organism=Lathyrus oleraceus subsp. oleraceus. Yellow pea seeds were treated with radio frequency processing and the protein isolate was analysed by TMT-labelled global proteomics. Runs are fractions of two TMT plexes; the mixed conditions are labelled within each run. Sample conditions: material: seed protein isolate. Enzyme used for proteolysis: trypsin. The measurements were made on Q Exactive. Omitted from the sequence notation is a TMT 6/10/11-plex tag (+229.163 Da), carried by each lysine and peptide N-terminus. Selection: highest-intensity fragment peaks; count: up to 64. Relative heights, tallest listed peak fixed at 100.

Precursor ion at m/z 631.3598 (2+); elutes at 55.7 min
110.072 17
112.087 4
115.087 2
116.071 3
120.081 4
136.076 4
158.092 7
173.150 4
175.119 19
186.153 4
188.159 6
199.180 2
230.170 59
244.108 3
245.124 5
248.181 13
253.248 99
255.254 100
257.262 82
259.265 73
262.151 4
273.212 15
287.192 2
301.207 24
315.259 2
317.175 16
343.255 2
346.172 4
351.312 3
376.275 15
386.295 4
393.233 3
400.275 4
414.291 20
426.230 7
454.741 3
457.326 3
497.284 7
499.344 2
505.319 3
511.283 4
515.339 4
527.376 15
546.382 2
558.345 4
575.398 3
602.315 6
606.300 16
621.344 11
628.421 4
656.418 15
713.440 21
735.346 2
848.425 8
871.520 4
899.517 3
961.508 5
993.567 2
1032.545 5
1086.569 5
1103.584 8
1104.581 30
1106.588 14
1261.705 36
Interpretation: ALLEGWTSR, 0.99
Formula: C54[13C]4H93N14[15N]O16 | Calculated monoisotopic mass: 1260.7029 Da | Mass error: +1.7 ppm | Bond coverage: 8 of 8 | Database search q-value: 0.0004
Peak identities: 112.087 imm(R-NH3), 158.092 y(1)-NH3, 175.119 y(1), 230.170 intact tag, 245.124 y(2)-NH3, 262.151 y(2), 273.212 a(1), 301.207 b(1), 346.172 y(3)-NH3, 386.295 a(2), 414.291 b(2), 527.376 b(3), 606.300 y(5), 628.421 a(4), 656.418 b(4), 713.440 b(5), 735.346 y(6), 848.425 y(7), 871.520 a(6), 899.517 b(6), 961.508 y(8), 1261.705 prec